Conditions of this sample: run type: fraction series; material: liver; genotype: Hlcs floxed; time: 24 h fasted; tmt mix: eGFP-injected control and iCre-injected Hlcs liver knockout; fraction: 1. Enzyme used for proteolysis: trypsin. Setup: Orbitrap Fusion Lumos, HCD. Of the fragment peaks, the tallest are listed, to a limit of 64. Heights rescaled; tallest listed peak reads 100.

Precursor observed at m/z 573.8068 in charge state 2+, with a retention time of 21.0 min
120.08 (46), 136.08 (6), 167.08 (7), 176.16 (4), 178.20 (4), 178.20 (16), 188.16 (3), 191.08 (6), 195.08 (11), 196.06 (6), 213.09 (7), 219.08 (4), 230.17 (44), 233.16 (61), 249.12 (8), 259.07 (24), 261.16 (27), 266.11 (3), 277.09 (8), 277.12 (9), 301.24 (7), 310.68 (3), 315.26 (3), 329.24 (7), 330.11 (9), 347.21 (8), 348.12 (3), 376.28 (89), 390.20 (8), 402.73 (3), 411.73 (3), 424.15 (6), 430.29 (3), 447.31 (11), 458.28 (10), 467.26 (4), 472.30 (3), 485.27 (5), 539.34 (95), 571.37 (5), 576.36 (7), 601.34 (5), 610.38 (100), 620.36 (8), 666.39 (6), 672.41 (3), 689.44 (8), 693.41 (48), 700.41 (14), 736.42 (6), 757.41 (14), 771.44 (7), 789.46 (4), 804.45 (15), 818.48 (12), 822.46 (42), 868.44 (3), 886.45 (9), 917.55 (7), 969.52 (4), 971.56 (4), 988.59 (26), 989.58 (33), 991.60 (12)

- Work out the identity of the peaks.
  Imm-F 120.08, Imm-Y 136.08, int M(+15.99)A-CO 191.08, int M(+15.99)A 219.08, tag ion 230.17, a2 233.16, int FE-CO 249.12, int EM(+15.99)-H2O 259.07, b2 261.16, int EM(+15.99) 277.09, int FE 277.12, int EM(+15.99)A-H2O 330.11, int EM(+15.99)A 348.12, y1 376.28, b3 390.20, int FEM(+15.99) 424.15, y2 539.34, y3 610.38, y4-CH4SO 693.41, y4 757.41, y5-CH4SO 822.46, y5-H2O 868.44, y5 886.45, y6-CH4SO 969.52

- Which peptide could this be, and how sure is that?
  LFEM(+15.99)AYK(+229.16) [almost certain, 99%]

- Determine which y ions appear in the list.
  y1, y2, y3, y4 and y5.

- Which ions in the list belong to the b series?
  b2 and b3.

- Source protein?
  Stress-70 protein, mitochondrial (Hspa9, P38647), residues 647 to 653.